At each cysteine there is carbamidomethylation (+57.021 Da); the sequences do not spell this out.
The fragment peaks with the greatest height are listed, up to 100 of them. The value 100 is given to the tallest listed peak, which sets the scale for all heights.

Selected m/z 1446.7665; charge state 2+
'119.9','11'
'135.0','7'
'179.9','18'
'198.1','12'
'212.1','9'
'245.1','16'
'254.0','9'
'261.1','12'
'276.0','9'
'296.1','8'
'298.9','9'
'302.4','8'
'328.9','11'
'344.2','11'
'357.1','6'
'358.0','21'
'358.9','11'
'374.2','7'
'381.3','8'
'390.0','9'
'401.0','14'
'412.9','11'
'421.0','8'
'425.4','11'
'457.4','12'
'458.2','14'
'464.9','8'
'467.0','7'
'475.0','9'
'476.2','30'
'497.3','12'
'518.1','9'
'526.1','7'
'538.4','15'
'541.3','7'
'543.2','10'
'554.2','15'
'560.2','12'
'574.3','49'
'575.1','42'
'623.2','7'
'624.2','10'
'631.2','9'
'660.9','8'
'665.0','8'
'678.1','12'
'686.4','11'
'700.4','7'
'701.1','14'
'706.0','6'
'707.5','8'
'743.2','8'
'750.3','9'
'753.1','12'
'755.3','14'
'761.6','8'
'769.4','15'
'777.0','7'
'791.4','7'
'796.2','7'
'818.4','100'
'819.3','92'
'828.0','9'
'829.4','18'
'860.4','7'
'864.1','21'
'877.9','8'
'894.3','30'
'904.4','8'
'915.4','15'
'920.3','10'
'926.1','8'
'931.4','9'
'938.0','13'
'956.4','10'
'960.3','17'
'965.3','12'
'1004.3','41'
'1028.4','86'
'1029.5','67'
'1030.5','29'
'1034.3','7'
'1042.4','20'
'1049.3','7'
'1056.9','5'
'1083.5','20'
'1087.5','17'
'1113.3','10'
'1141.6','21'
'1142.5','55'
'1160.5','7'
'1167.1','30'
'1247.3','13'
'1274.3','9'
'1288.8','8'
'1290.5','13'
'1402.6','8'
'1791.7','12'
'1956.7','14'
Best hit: IM(+15.99)LDCGLTEQTVLNFLPLPFVQSLK (very high, 99%)
Mods: oxidation on M2; Elemental formula: C132H214N30O38S2; Mass error: +0.3 ppm; Share of listed intensity explained: 28%; Backbone bonds with an ion: 11 of 24; Precursor neutral mass: 2891.518 Da; Order not shown by the fragments: I1-M2, D4-T8, Q10-L13, P19-F20, V21-K25
Explained peaks: 818.4: y7, 1028.4: y9, 1029.5: y9 isotope, 574.3: y5, 1141.6: y10, 458.2: y4-NH3, 678.1: a6, 261.1: b2, 119.9: F immonium, 920.3: b8, 631.2: b5-H2O, 931.4: y8, 1288.8: y11, 1402.6: y12, 1160.5: b10-NH3, 791.4: a7, 1049.3: b9, 374.2: b3, 357.1: b3-NH3

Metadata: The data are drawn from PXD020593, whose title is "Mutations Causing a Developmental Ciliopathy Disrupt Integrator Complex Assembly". The study covers Drosophila melanogaster and Homo sapiens. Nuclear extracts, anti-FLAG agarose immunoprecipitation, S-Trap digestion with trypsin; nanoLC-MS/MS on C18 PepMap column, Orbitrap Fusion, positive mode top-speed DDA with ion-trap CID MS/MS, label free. Digested with trypsin. The instrument used was Orbitrap Fusion. Fragment tolerance: 0.5 m/z.